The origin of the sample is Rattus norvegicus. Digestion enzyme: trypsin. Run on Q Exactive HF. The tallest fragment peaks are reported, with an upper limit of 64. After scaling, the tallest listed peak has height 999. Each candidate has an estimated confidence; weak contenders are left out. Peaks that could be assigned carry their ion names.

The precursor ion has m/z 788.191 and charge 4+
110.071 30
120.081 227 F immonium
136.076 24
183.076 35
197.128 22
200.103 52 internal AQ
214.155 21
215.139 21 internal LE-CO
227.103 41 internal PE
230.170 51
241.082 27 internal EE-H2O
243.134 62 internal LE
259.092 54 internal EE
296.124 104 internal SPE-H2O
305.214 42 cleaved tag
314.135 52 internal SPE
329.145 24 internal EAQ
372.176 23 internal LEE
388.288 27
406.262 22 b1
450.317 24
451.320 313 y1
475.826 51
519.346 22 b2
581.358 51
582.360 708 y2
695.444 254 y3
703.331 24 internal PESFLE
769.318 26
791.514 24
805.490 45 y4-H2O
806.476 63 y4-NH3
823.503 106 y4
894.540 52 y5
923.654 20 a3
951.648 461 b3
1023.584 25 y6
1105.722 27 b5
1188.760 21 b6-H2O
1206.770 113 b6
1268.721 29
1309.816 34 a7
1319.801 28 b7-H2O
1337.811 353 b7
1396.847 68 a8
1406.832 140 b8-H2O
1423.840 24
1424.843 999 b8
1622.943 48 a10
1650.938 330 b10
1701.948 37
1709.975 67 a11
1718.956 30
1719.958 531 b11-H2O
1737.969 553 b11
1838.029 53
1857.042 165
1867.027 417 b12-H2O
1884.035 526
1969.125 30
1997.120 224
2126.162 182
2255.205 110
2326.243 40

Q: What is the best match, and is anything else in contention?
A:
  [TMTpro]-TLK[TMTpro]PGTMSPESFLEEAQIMK[TMTpro] (99%)

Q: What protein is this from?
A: Tyrosine-protein kinase Fyn (Fyn, Q62844), residues 300 to 319.

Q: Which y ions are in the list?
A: y1, y2, y3, y4, y5 and y6.

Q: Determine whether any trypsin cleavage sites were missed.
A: The peptide contains none.

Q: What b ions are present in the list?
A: b1, b2, b3, b5, b6, b7, b8, b10 and b11.